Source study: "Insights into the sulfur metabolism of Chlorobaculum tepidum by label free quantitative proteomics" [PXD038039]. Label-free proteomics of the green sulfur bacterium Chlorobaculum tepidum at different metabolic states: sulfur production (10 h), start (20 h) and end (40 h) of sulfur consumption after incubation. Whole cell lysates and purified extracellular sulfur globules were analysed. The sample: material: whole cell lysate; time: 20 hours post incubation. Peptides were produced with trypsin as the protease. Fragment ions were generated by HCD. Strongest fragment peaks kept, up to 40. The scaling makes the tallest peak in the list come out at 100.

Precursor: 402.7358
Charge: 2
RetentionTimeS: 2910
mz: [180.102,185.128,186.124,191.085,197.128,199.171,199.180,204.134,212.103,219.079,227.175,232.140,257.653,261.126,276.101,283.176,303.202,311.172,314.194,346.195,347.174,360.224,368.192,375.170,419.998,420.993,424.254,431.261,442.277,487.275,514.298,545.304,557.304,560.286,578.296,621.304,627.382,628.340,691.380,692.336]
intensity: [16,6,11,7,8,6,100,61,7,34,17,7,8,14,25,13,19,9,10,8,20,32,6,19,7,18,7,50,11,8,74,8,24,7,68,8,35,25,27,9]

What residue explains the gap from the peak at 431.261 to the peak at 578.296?
The two peaks differ by 147.035; this matches methionine (M) with oxidation, residue mass 147.035.

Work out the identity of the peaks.
204.134: y2 +GK
303.202: y3 +V
360.224: y4 +G
431.261: y5 +A
578.296: y6 +M[+15.9949]
691.380: y7 +I
346.195: y7^2+
227.175: b2 +II
186.124: y2-H2O
514.298: y6-CH4SO
627.382: y7-CH4SO
314.194: y7-CH4SO^2+
199.180: a2
191.085: int(M[+15.9949]A-CO)
219.079: int(M[+15.9949]A)
261.126: int(IM[+15.9949])
276.101: int(M[+15.9949]AG)
375.170: int(M[+15.9949]AGV)

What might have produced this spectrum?
IIM[+15.9949]AGVGK (prob. 99%)